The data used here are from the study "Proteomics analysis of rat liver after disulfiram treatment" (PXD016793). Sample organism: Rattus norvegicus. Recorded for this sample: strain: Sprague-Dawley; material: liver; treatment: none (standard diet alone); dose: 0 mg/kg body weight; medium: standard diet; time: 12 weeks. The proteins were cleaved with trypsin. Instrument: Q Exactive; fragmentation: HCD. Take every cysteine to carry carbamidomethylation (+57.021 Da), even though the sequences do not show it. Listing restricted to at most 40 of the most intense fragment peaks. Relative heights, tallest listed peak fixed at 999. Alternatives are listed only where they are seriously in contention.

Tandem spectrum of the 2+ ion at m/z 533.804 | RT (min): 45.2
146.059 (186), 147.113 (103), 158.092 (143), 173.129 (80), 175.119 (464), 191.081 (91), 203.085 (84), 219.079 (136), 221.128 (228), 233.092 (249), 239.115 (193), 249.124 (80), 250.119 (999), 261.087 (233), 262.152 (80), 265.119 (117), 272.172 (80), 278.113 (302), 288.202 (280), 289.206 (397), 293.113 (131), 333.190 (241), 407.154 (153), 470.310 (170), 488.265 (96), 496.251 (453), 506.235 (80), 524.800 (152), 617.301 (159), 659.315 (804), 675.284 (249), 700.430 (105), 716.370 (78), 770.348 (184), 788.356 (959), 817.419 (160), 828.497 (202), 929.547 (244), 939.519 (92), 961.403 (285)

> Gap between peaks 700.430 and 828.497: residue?
They sit 128.067 apart, and that matches glutamine (Q) (residue mass 128.059).

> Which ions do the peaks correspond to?
175.119 is y1 | 288.202 is y2 | 700.430 is y6 | 828.497 is y7 | 929.547 is y8 | 239.115 is b2 | 158.092 is y1-NH3 | 524.800 is prec-H2O++

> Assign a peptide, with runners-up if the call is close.
HTQTLTPLR, 0.99

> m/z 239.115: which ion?
At m/z 239.115 the ion is b2, which denotes the first 2 residues (HT), charge 1+.